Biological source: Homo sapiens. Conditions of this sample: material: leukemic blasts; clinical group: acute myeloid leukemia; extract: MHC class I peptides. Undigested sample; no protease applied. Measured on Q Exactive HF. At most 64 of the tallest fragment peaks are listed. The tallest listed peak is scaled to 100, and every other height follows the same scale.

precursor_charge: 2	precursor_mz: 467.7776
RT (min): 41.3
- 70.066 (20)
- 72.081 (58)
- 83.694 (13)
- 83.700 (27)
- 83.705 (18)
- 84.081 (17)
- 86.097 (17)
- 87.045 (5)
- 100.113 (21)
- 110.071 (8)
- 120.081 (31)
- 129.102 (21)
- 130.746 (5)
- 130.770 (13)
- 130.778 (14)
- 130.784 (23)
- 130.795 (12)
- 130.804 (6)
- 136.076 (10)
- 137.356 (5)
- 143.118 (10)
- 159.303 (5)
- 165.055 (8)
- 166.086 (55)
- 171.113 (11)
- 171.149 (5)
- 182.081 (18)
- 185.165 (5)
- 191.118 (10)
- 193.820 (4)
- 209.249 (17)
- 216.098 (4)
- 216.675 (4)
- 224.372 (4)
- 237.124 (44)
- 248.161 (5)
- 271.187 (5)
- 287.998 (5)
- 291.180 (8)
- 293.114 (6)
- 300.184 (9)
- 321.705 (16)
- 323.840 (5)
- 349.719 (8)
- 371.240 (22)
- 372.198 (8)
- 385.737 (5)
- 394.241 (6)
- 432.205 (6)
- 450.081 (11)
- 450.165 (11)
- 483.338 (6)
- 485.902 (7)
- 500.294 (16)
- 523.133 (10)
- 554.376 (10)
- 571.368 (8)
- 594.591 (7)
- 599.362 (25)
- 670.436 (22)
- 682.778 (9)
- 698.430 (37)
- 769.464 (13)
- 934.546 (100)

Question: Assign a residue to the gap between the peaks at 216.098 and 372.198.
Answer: A residue mass of 156.101, that of arginine (R), matches the observed gap of 156.100.

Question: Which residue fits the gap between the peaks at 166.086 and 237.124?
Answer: Here the gap is 71.038, a match for alanine (A) with its residue mass of 71.037.

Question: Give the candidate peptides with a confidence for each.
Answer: SQRKVVAF (99%)

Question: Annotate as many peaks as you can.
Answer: {"immonium V": 72.081, "immonium K-NH3": 84.081, "immonium F": 120.081, "y(1)": 166.086, "b(2)": 216.098, "y(2)": 237.124, "b(5)-H2O²⁺": 291.180, "b(5)²⁺": 300.184, "b(6)²⁺": 349.719, "b(3)": 372.198, "internal RKVV": 483.338, "b(4)": 500.294, "a(5)": 571.368, "b(5)": 599.362, "a(6)": 670.436, "b(6)": 698.430, "b(7)": 769.464, "prec": 934.546}

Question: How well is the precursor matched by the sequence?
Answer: The expected m/z is 467.7771, making the error +1.1 ppm.

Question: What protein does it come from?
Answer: Queuosine-tRNA galactosyltransferase (B3GNTL1, Q67FW5), residues 269 to 276.